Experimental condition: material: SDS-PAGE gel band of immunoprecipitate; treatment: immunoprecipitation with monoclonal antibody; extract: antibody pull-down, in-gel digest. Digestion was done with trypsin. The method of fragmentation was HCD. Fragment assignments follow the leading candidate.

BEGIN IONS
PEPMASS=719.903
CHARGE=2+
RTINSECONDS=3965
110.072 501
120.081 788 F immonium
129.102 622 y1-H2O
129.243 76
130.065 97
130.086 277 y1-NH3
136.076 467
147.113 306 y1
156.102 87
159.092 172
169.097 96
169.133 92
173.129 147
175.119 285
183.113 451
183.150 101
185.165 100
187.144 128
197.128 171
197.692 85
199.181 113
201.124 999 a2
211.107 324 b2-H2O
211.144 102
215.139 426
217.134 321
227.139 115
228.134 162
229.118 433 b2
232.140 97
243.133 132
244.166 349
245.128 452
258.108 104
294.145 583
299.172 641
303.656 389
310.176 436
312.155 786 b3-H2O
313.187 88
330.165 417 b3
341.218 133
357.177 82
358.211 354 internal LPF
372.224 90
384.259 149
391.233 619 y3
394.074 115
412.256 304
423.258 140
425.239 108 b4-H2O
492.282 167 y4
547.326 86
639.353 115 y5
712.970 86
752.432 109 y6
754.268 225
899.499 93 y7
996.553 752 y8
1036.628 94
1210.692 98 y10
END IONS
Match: EVTLPFLFTPFK (confidence 99%)
Modified residues: none; Elemental formula: C73H107N13O17; Monoisotopic mass: 1437.7908 Da; Intensity explained: 45%; Backbone bonds with an ion: 9 of 11; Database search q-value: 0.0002; From protein: GPI ethanolamine phosphate transferase 1 (PIGN, O95427); Position in protein: 380-391; Species: Homo sapiens; Observed mass: 1437.791 Da